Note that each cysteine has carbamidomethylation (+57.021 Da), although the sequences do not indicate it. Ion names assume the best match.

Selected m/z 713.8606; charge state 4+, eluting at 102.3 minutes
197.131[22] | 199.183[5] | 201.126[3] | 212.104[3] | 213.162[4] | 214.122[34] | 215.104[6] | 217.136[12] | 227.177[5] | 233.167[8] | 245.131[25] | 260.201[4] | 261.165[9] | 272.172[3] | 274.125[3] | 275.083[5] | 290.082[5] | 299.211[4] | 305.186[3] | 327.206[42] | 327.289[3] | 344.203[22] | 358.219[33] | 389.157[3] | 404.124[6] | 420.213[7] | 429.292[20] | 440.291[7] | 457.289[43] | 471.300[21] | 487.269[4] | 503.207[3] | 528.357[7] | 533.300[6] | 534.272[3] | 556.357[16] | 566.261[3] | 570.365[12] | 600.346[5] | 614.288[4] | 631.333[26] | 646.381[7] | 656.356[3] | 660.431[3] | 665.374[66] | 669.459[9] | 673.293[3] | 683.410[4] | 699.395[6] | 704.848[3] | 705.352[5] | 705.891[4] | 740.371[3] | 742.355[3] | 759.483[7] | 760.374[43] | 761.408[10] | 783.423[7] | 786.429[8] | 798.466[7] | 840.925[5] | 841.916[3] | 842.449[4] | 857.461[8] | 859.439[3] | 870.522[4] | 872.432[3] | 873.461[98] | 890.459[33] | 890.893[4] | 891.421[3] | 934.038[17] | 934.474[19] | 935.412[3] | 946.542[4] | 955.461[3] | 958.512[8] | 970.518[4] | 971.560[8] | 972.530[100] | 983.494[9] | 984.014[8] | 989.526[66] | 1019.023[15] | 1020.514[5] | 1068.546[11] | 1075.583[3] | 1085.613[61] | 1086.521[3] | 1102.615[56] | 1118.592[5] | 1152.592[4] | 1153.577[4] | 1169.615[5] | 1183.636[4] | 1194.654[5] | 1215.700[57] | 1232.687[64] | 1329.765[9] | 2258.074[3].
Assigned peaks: b2 (215.104) | y2 (272.172) | y4 (487.269) | y5 (600.346) | y6 (786.429) | y14^2+ (840.925) | y7 (857.461) | y15^2+ (890.459) | y17^2+ (983.494) | y18^2+ (1019.023) | y19^2+ (1068.546) | y10 (1194.654)
Top hit: DVNCEVVAVSVDSHFSHLAWINTPR [good]
Modifications: only the fixed ones | Elemental formula: C125H190N36O39S | Theoretical neutral mass: 2851.3712 Da | Matched intensity: 8% | Cleavages seen: 12 of 24 | Source protein: Thioredoxin-dependent peroxide reductase, mitochondrial (PRDX3, P30048) | Position in protein: 124-148 | Species: Homo sapiens | Termini: one end was not made by the enzyme

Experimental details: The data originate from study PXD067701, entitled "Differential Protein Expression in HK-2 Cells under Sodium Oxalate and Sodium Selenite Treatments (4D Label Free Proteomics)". Material from Homo sapiens was analysed. The sample was digested using trypsin. Recorded with HCD fragmentation (instrument: Q Exactive).